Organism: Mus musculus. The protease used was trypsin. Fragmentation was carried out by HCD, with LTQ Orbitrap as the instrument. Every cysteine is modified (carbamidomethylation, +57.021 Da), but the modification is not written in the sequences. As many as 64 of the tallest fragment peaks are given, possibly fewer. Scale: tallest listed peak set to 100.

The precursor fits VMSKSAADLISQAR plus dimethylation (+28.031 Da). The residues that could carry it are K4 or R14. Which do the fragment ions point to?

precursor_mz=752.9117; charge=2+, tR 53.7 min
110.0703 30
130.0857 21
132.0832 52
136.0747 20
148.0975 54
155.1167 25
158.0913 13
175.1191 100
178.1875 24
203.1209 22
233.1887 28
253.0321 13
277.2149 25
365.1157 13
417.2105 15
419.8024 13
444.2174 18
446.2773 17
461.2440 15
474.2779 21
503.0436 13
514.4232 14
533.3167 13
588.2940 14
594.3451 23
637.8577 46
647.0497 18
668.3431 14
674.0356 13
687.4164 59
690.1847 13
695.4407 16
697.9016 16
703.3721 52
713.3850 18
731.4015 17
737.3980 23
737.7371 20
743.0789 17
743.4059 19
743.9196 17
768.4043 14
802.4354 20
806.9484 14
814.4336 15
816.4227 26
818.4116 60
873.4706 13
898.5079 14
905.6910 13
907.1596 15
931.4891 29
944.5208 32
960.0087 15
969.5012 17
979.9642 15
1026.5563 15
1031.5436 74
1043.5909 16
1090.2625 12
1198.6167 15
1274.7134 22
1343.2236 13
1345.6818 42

Modification site K4, peptide VMSK(+28.03)SAADLISQAR. y1 at 175.1191, b8 at 818.4116 and y10 at 1031.5436 will fit K4 but will not fit R14.

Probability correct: 0.90
Ions assigned: 175.1191 -> y1 | 1031.5436 -> y10 | 818.4116 -> b8 | 687.4164 -> y6 | 703.3721 -> b7 | 637.8577 -> y12^2 | 944.5208 -> y9 | 931.4891 -> b9 | 594.3451 -> y11^2 | 203.1209 -> a2 | 1274.7134 -> y12 | 474.2779 -> b4 | 802.4354 -> y7 | 444.2174 -> y4-17 | 446.2773 -> a4 | 743.9196 -> precursor-18^2 | 461.2440 -> y4 | 1026.5563 -> b10-18 | 873.4706 -> y8 | 158.0913 -> y1-17